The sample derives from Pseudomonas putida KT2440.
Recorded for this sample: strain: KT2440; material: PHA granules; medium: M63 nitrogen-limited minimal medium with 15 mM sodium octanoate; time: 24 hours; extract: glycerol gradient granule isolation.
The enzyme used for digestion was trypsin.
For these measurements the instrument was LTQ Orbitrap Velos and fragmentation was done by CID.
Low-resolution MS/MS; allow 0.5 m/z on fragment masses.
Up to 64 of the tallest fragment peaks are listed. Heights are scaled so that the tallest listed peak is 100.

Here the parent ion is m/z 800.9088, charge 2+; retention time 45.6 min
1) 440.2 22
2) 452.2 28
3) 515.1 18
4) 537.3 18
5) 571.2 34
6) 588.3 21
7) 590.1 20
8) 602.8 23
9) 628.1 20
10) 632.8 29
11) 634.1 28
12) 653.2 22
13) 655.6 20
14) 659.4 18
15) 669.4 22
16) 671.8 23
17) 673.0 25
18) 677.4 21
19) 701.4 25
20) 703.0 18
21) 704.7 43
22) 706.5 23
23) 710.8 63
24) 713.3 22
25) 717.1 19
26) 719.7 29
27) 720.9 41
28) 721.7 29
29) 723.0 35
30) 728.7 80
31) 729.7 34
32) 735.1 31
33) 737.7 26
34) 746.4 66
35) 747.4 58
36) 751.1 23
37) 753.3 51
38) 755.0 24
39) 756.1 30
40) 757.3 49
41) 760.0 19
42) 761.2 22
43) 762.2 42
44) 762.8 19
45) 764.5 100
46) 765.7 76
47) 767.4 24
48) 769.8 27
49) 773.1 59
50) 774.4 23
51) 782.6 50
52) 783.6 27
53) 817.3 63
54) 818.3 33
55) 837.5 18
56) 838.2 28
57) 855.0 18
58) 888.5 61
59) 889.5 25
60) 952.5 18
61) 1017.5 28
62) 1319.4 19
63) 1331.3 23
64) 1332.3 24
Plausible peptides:
- GVIADQEAASADNIVK - 0.99
Molecular formula: C67H113N19O26; Monoisotopic mass: 1599.8104 Da; Share of listed intensity explained: 20%; Bonds covered: 7 of 15; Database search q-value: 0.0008; Protein match: Peptidase (PP_1908, Q88LM2); Position in protein: 84-99; Organism: Pseudomonas putida; Measured neutral mass: 1599.803 Da; Residues the ladder does not order: G1-V2, I3-Q6, D12-K16
What each peak is: y5 (588.3); y6 +A (659.4); y7 +S (746.4); y8 +A (817.3); y9 +A (888.5); y10 +E (1017.5); y14 2+ (723.0); b7 (713.3); b8-NH3 (767.4); b9-H2O (837.5); y8 isotope (818.3); y9 isotope (889.5)